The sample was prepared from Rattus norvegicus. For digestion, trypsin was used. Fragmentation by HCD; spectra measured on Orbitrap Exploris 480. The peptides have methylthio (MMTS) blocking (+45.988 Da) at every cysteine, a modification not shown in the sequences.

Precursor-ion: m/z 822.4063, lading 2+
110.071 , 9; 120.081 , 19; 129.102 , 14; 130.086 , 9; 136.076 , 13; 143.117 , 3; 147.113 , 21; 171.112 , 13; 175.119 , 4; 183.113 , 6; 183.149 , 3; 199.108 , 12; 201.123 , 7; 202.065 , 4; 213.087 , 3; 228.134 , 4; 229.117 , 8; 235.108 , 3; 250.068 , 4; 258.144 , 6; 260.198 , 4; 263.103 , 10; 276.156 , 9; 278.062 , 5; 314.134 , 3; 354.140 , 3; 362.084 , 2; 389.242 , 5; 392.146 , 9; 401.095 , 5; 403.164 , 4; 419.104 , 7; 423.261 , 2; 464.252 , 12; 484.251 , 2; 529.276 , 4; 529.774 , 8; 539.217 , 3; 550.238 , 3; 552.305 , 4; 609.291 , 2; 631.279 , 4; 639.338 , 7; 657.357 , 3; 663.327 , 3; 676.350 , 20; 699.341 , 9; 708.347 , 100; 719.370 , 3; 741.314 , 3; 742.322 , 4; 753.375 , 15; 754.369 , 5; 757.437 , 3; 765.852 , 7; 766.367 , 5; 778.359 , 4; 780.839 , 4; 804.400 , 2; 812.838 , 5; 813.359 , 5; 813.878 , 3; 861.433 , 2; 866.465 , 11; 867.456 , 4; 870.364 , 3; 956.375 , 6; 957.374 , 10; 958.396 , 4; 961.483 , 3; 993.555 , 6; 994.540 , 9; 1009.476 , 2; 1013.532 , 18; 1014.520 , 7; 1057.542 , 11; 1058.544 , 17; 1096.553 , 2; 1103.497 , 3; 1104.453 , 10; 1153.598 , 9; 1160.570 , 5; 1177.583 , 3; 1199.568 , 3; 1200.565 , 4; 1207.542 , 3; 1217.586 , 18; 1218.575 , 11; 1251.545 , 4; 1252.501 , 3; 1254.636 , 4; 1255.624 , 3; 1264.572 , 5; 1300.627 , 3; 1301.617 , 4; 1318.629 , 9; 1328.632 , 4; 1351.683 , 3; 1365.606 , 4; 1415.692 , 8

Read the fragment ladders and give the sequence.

Neutral precursor mass: 1642.798 Da, from m/z 822.4063 at charge 2+.

With water plus a proton (19.018) as the starting point, the y ladder from the C-terminus reads:
y1 147.113: +128.095 = K
y2 276.156: +129.043 = E
y3 389.242: +113.086 = L/I
y4 552.305: +163.063 = Y
y5 639.338: +87.033 = S
y6 753.375: +114.037 = N
y7 866.465: +113.090 = L/I
y8 1013.532: +147.067 = F
y9 1160.570: +147.038 = M(+15.99)
y10 1217.586: +57.016 = G
y11 1318.629: +101.043 = T
y12 1415.692: +97.063 = P
Spacing between the final y ion and MH+: 228.11 = maybe D + L/I, or E + V; order not shown

The b ladder begins at 1.007 (a proton) and is read from the N-terminus:
b2 229.117: +228.110 = maybe D + L/I, or E + V, or M + P; order not shown
b? 631.279: +402.162 = an unresolved gap
b? 778.359: +147.080 = F

Together the steps give {228.110}PTGM(+15.99)FLNSYLEK, with each open stretch written as its mass. Read L as L or I.

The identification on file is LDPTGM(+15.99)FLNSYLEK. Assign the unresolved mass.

LD weighs 228.111, for the gap of 228.110.
The peptide's calculated mass is 1642.791 Da.

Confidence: near certain
Peak annotations:
ion	m/z
F immonium	120.08
y1-H2O	129.10
y1-NH3	130.09
Y immonium	136.08
y1	147.11
int. PT-CO	171.11
int. PT	199.11
a2	201.12
int. DP	213.09
int. LN	228.13
b2	229.12
y2-H2O	258.14
y2	276.16
int. DPT	314.13
y3	389.24
int. PTGM(+15.99)	403.16
int. PTGM(+15.99)F	550.24
y4	552.31
y10 2+	609.29
b6	631.28
y5	639.34
y12-CH4SO 2+	676.35
y12-H2O 2+	699.34
y12 2+	708.35
y6	753.38
y13 2+	765.85
b7	778.36
parent-NH3 2+	813.88
y7	866.47
y8	1013.53
y10-CH4SO	1153.60
y9	1160.57
y10-H2O	1199.57
y10-NH3	1200.57
y10	1217.59
y11-CH4SO	1254.64
y11-H2O	1300.63
y11-NH3	1301.62
y11	1318.63
y12	1415.69